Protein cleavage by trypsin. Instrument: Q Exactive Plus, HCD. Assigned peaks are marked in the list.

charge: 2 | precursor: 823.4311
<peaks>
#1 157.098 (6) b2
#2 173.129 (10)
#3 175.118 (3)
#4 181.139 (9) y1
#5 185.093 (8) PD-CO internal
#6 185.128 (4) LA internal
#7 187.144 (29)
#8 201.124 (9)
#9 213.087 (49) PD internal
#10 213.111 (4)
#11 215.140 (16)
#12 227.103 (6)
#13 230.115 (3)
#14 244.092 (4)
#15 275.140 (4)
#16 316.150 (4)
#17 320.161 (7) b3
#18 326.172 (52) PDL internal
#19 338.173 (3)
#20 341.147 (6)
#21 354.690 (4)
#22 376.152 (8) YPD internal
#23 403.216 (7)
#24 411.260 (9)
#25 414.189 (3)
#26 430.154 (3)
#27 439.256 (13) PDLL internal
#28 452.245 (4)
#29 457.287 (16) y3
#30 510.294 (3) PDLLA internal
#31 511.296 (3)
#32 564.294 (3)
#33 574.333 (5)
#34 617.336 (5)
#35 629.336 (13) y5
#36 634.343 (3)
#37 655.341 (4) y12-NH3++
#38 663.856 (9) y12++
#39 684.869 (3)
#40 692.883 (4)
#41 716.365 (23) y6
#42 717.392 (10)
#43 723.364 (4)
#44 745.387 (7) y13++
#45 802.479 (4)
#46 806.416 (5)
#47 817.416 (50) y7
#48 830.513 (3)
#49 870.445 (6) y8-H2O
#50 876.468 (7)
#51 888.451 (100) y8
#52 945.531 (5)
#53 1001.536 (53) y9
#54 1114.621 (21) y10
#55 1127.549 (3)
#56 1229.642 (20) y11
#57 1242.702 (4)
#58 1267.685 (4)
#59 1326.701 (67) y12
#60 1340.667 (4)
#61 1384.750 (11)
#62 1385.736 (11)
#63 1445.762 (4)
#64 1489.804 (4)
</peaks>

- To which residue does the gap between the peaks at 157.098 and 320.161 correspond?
  The residue matching the gap of 163.063 is tyrosine (Y), residue mass 163.063.

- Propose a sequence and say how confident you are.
  GVYPDLLATSGDYLR[+6.0201]
Conf.: almost certain